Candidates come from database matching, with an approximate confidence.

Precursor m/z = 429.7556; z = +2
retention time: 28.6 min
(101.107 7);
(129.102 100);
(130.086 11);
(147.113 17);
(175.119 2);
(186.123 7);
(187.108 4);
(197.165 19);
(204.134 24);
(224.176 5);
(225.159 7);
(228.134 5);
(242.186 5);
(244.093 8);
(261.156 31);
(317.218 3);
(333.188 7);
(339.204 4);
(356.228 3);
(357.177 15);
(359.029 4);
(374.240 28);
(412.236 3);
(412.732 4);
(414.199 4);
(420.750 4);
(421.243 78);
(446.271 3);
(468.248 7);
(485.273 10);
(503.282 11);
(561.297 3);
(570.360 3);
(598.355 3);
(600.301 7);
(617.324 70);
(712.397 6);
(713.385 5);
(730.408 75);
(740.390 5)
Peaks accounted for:
- y1+ +K, 147.113
- y2+ +G, 204.134
- y3+ +G, 261.156
- y4+ +L, 374.240
- y5+ +E, 503.282
- y6+ +N, 617.324
- y7+ +L, 730.408
- b2+ +KL, 242.186
- b3+ +N, 356.228
- b4+ +E, 485.273
- b5+ +L, 598.355
- b7+ +GG, 712.397
- y1-H2O+, 129.102
- y1-NH3+, 130.086
- y2-H2O+, 186.123
- y2-NH3+, 187.108
- y6-NH3+, 600.301
- y7-NH3+, 713.385
- b2-H2O+, 224.176
- b2-NH3+, 225.159
- b3-NH3+, 339.204
- b4-NH3+, 468.248
- a1+, 101.107
- a5+, 570.360
- precursor-H2O++, 420.750
- precursor-NH3++, 421.243
- internal LN, 228.134
- internal NE, 244.093
- internal LNE, 357.177
- internal NELG, 414.199
Putative IDs: {"KLNELGGK": 0.99}
Elemental formula: C37H67N11O12 | Precursor error: -0.5 ppm | Intensity explained: 91% | Cleavages seen: 7 of 7 | Neutral mass: 857.497 Da | Residues the ladder does not order: none

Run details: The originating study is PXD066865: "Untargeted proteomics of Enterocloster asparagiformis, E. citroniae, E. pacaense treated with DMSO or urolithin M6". Experimental condition: material: cell lysate; treatment: vehicle (DMSO); time: 4 h. Digestion: trypsin. The instrument used was Orbitrap Fusion.